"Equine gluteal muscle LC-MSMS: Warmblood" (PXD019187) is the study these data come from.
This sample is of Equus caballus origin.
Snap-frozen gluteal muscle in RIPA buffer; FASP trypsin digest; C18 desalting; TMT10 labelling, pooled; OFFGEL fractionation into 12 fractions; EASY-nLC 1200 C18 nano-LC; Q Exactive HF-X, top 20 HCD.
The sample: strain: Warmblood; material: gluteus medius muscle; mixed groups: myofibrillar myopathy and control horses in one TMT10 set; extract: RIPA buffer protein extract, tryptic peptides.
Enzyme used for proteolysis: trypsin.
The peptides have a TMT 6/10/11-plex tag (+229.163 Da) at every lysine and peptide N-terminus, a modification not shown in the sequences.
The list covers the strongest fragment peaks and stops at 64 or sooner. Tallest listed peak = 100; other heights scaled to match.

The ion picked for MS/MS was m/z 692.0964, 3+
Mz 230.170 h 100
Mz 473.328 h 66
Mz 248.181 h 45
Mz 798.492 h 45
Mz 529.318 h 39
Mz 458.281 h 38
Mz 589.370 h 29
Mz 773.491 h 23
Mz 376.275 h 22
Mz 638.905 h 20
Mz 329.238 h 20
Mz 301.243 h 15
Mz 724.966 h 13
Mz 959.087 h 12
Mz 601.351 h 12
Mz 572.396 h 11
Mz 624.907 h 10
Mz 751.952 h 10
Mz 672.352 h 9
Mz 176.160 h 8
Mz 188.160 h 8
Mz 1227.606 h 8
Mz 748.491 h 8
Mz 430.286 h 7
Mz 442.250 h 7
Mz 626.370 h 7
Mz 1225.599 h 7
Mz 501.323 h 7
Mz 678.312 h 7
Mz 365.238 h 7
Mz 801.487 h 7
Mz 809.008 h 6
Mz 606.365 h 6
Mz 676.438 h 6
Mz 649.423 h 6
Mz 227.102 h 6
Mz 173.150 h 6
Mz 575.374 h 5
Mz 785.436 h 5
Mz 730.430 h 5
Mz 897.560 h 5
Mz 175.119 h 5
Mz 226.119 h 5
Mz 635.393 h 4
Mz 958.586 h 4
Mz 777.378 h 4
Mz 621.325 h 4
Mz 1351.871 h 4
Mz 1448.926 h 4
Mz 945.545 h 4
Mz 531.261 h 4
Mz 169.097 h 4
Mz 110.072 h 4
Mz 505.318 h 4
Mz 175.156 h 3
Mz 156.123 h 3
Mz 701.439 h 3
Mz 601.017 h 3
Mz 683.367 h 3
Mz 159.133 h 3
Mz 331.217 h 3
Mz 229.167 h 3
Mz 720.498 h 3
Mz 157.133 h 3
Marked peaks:
| m/z | ion |
|---|---|
| 376.275 | y1 |
| 473.328 | y2 |
| 572.396 | y3 |
| 701.439 | y4 |
| 798.492 | y5 |
| 897.560 | y6 |
| 1351.871 | y8 |
| 676.438 | y8++ |
| 1448.926 | y9 |
| 724.966 | y9++ |
| 773.491 | y10++ |
| 809.008 | y11++ |
| 329.238 | b1 |
| 458.281 | b2 |
| 529.318 | b3 |
| 626.370 | b4 |
| 589.370 | b7++ |
| 638.905 | b8++ |
| 751.952 | b10++ |
| 801.487 | b11++ |
| 301.243 | a1 |
| 430.286 | a2 |
| 501.323 | a3 |
| 169.097 | int AP |
| 227.102 | int PE |
| 649.423 | int PPPK |
| 748.491 | int PPPKV |
| 230.170 | tag ion |
Proposed peptide: VEAPPPKVPEVPK
Match probability: 0.99
Calculated monoisotopic mass: 2073.2806 Da
Precursor error: -6.4 ppm
Share of listed intensity explained: 69%
Protein match: Titin (TTN, A0A5F5PSR4)
Neutral mass: 2073.267 Da